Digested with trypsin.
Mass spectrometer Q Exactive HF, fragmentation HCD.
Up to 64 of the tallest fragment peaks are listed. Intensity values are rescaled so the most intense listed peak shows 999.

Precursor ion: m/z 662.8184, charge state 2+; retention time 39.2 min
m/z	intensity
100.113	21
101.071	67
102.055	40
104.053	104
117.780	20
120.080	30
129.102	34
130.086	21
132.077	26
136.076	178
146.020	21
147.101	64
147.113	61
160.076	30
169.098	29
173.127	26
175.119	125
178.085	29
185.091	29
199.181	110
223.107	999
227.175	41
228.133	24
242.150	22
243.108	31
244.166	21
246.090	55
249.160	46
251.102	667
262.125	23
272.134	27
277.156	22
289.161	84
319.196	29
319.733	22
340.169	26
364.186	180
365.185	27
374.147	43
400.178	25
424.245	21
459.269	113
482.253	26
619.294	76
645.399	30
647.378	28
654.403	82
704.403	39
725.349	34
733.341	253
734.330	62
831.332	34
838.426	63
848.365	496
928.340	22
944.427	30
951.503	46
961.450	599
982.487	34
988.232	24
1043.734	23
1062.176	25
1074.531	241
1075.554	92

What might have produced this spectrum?
SYILDNC(+57.02)GINR 99%

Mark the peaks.
mz,ion
136.076,immonium Y
175.119,y1+
199.181,internal-IL-CO
223.107,a2+
227.175,internal-IL
228.133,internal-IN
249.160,internal-YI-CO
251.102,b2+
272.134,y2-NH3+
277.156,internal-YI
289.161,y2+
364.186,b3+
459.269,y4+
619.294,y5+
733.341,y6+
831.332,y7-NH3+
848.365,y7+
944.427,y8-NH3+
961.450,y8+
1074.531,y9+

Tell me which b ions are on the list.
b2 and b3.

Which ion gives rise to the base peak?
m/z 223.107 is a2+: the first 2 residues (SY), charge 1+, minus CO.

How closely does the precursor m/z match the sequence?
Calculated m/z 662.8193 implies an error of -1.4 ppm.